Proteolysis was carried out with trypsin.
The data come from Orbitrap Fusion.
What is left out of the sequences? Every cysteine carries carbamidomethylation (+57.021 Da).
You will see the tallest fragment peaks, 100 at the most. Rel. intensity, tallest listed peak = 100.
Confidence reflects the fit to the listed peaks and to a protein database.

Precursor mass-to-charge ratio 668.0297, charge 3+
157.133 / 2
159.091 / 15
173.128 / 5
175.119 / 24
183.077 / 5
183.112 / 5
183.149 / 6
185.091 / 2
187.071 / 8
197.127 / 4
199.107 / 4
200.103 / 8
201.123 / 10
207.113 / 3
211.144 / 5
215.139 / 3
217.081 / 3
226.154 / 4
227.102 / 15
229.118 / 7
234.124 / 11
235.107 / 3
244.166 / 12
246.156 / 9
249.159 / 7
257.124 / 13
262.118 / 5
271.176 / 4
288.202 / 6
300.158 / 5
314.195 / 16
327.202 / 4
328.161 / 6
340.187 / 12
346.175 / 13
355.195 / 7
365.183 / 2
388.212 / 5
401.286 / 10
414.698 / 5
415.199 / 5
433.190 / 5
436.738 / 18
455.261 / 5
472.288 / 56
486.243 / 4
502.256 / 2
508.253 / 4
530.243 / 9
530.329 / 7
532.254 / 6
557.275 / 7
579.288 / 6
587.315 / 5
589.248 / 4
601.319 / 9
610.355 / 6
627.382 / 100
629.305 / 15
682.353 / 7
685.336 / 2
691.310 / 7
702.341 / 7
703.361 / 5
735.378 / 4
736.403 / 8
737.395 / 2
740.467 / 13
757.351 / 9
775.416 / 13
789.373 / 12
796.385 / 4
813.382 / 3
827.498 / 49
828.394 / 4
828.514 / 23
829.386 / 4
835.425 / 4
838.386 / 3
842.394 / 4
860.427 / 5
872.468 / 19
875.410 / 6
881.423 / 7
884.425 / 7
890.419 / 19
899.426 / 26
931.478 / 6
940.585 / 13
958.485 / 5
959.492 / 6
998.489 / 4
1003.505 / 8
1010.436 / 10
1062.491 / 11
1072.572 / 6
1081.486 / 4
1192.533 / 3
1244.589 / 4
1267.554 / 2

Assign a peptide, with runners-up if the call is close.
IGEGM[Oxidation]GPVAAYLSIPEIIR
Chance of being right: 0.99

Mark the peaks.
175.12: y1, 288.20: y2, 401.29: y3, 530.33: y4, 627.38: y5, 314.20: y5^2, 740.47: y6, 827.50: y7, 940.59: y8, 300.16: b3, 757.35: b8, 828.39: b9, 899.43: b10, 1062.49: b11, 271.18: y2-NH3, 610.36: y5-NH3, 835.43: b10-CH4SO, 881.42: b10-H2O, 998.49: b11-CH4SO, 1244.59: b13-H2O, 340.19: internal IPE

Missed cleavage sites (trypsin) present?
No site was missed.

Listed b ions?
b3, b8, b9, b10 and b11.